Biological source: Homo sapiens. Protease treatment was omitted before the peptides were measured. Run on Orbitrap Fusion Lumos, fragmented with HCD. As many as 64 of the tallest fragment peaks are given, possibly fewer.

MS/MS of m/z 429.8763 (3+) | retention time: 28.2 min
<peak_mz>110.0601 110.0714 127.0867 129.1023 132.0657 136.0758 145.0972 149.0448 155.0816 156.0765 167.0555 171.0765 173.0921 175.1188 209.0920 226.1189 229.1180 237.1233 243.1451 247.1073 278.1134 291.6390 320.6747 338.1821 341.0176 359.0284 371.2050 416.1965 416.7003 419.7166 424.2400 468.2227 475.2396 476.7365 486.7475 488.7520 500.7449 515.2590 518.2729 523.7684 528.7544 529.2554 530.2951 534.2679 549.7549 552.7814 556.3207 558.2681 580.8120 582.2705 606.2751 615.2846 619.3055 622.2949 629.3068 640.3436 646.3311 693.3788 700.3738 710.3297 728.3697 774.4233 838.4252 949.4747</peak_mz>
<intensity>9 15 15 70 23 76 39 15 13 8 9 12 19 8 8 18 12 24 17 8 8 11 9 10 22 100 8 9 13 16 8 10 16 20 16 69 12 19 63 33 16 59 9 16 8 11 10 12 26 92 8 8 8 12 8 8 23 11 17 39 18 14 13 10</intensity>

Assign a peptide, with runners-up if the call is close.
- ATYNKQPM[+15.9949]YR 0.99

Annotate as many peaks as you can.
[(136.0758, "Y immonium"), (145.0972, "a2"), (155.0816, "b2-H2O"), (173.0921, "b2"), (175.1188, "y1"), (291.6390, "y4++"), (338.1821, "y2"), (371.2050, "int NKQ"), (419.7166, "y6++"), (468.2227, "y7-NH3++"), (476.7365, "y7++"), (518.2729, "y4-CH4SO"), (534.2679, "int YNKQ"), (549.7549, "y8-NH3++"), (558.2681, "y8++"), (582.2705, "y4"), (646.3311, "y5-CH4SO"), (710.3297, "y5"), (774.4233, "y6-CH4SO"), (838.4252, "y6")]

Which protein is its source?
DNA (cytosine-5)-methyltransferase 3A (DNMT3A, Q9Y6K1), residues 357 to 366.

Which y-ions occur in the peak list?
y1, y2, y4, y5, y6, y7 and y8.